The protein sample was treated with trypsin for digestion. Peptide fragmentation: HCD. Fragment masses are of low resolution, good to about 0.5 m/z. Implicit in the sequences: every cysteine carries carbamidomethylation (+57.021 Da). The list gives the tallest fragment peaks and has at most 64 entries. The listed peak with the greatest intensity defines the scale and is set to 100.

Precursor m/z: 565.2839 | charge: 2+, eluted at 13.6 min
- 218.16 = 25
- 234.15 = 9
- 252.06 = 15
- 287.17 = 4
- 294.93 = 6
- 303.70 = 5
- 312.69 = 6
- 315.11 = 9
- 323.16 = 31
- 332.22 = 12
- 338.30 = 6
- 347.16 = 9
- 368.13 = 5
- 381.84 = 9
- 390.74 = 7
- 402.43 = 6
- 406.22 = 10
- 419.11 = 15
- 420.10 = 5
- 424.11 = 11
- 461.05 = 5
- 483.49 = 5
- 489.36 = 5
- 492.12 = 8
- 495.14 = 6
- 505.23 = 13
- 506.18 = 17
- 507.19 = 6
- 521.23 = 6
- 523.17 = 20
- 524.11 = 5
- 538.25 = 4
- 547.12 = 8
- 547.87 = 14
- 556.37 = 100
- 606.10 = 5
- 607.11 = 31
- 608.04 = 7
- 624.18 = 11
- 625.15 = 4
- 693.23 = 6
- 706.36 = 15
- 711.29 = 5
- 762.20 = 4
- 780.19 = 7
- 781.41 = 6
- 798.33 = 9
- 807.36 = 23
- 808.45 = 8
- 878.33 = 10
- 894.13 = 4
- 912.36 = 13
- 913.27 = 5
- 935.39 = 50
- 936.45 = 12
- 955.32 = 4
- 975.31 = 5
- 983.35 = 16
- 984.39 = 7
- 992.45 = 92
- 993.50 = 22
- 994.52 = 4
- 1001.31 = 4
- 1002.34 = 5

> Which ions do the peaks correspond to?
218.16,y2
234.15,b3-H2O
252.06,b3
315.11,y3-NH3
323.16,b4
332.22,y3
406.22,b5-H2O
419.11,y4
420.10,y4 13C
424.11,b5
492.12,b11^2
505.23,b6-H2O
506.18,y5
507.19,y5 13C
523.17,b6
524.11,b6 13C
556.37,prec-H2O^2
607.11,y6
608.04,y6 13C
624.18,b7
625.15,b7 13C
693.23,b8-H2O
706.36,y7
711.29,b8
780.19,b9-H2O
798.33,b9
807.36,y8
808.45,y8 13C
878.33,y9
912.36,b10
913.27,b10 13C
935.39,y10
936.45,y10 13C
975.31,y11-NH3
983.35,b11
984.39,b11 13C
992.45,y11
993.50,y11 13C

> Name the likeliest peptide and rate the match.
HGGATVTSSNAK
Certainty: 99%

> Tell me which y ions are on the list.
y2, y3, y4, y5, y6, y7, y8, y9, y10 and y11.

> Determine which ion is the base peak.
m/z 556.37 is prec-H2O^2: the whole peptide after loss of water.

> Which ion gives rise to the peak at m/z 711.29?
m/z 711.29 is assigned as b8, that is, the first 8 residues (HGGATVTS), charge 1+.